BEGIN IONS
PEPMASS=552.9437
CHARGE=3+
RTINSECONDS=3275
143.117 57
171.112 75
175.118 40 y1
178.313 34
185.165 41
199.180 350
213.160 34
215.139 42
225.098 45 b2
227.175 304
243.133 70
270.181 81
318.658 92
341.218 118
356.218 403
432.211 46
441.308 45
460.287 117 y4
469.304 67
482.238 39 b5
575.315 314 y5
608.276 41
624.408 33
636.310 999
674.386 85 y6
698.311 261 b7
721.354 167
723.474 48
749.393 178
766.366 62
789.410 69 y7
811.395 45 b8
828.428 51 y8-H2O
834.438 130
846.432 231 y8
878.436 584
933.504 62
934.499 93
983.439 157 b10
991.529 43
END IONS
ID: SHSVATDLGDVDALTR (confidence 0.99)
Chemical formula: C68H113N21O27
Matched intensity: 25%
Cleavages seen: 9 of 15
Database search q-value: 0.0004
Likely co-fragmented peptide: LLEIPSNYR, charge 2, m/z 552.81; its peaks: b2 227.175, b3 356.218, b4 469.304, y5 636.310, y6 749.393, y7 878.436

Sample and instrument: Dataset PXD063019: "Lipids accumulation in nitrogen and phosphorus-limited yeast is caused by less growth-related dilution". Organisms in this study: Yarrowia lipolytica and Rhodotorula toruloides. The sample: strain: IFO0880; material: cells; method: label-free data-dependent acquisition, Orbitrap Fusion Lumos. Protein digestion was performed with trypsin. Peptides were fragmented with HCD.